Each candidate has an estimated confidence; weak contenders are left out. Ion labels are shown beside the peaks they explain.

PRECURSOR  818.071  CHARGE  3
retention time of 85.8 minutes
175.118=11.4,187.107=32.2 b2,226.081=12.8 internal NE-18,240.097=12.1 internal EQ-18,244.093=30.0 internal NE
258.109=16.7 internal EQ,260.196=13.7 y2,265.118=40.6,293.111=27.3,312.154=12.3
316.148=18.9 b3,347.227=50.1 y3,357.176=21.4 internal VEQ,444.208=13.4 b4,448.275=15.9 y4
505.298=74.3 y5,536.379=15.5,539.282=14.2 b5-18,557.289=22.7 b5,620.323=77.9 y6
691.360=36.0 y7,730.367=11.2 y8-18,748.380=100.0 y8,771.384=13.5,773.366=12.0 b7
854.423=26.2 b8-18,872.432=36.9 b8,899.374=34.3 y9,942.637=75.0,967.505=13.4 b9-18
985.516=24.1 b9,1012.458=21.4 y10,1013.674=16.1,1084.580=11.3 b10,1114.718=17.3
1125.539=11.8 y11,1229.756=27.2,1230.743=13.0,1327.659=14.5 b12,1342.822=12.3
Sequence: SVEQLTDVLVNEILC(triox)GADGTSIK (confidence 0.90)
Modifications: trioxidation on C15 | Molecular formula: C102H174N26O41S | Calculated mass: 2451.2051 Da | Intensity explained: 73% | Bonds covered: 18 of 22 | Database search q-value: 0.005 | From protein: N-acetyltaurine hydrolase (PTER, A6QLJ8) | Residues: 141-163 | Observed mass: 2451.191 Da

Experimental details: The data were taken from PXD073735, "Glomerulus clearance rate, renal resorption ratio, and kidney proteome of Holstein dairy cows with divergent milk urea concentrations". Sampled organism(s): Bos taurus. Conditions of this sample: strain: German Holstein; material: kidney cortex and medulla; medium: total mixed ration, 15% crude protein. Proteolytic enzyme: trypsin. MS/MS acquired on Q Exactive HF.